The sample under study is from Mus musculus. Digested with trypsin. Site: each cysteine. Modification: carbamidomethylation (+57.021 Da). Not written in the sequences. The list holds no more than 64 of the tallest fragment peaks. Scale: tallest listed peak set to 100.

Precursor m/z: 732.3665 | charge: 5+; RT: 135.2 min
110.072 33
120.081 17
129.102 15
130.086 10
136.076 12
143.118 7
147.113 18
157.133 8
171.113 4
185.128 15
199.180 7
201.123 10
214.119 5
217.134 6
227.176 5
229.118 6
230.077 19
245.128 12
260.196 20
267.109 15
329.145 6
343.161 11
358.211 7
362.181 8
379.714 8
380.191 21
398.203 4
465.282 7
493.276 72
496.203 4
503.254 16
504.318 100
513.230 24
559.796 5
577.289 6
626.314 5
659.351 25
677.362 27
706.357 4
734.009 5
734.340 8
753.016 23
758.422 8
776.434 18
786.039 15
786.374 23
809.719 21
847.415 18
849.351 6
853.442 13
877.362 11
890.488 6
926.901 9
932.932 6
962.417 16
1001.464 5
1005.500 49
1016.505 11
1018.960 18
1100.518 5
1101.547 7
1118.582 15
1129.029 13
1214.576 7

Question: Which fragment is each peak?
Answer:
y1	147.113
y2	260.196
y4	504.318
y7	853.442
y8	1016.505
y9(2+)	577.289
y15(2+)	932.932
y16(2+)	1001.464
y18(2+)	1100.518
y18(3+)	734.009
y19(2+)	1129.029
y19(3+)	753.016
y20(3+)	786.039
y21(3+)	809.719
y22(3+)	847.415
b2	267.109
b3	380.191
b4	493.276
b6	677.362
b7	776.434
b9	1005.500
b9(2+)	503.254
b10	1118.582
b10(2+)	559.796
y1-H2O	129.102
y1-NH3	130.086
b3-H2O	362.181
b6-H2O	659.351
b7-H2O	758.422
b7-H2O(2+)	379.714
a4	465.282
int. AV-CO	143.118
int. IA-CO	157.133
int. AV	171.113
int. IA	185.128
int. LL-CO	199.180
int. DI-CO	201.123
int. VN	214.119
int. PF-CO	217.134
int. LL	227.176
int. DI	229.118
int. ND	230.077
int. PF	245.128
int. VND	329.145
int. NDI	343.161
int. PFL	358.211
int. PSVN	398.203
int. PSVND	513.230
int. PSVNDI	626.314
immonium H	110.072
immonium F	120.081
immonium Y	136.076
y18(3+) iso1	734.340
y20(3+) iso1	786.374

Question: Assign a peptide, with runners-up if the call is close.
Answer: HELLPSVNDIIAVGPTHFYATNDHYFSDPFLK [confident, 99%]

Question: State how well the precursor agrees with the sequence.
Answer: Since the calculated m/z is 732.3661, the error works out to +0.6 ppm.